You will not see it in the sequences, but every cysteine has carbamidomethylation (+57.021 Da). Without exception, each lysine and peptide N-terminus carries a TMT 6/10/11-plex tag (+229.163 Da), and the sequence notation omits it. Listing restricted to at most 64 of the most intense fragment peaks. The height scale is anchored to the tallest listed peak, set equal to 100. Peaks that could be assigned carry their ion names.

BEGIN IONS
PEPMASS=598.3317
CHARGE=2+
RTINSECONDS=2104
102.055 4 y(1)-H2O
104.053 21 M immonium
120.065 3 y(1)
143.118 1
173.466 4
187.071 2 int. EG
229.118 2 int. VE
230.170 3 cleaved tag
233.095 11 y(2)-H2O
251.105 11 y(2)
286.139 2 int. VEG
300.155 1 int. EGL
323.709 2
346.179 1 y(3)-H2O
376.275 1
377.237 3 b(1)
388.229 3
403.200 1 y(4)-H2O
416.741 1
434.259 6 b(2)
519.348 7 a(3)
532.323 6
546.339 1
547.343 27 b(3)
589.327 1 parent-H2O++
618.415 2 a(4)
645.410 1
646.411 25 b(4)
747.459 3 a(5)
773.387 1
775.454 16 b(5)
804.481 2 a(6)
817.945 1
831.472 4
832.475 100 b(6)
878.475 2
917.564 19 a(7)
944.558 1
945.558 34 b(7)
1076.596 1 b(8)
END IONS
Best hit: FGIVEGLMT, very high
Monoisotopic mass: 1194.6521 Da; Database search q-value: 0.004; From protein: Glyceraldehyde-3-phosphate dehydrogenase (CTHT_0004880, G0RXZ8); Residues: 167-175; Taxon: Chaetomium thermophilum; Order not fixed by the main ion series: none

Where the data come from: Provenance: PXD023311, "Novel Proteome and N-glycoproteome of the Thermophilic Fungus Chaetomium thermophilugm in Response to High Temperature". Sample source (organism): Thermochaetoides thermophila. Experimental condition: strain: CGMCC 3.17990; material: mycelium; medium: CCM medium; time: 3 days growth; temperature: 30, 50 and 55 °C mixed in one TMT set; fraction: 12. The protease here was trypsin. Run on Q Exactive Plus, fragmented with HCD.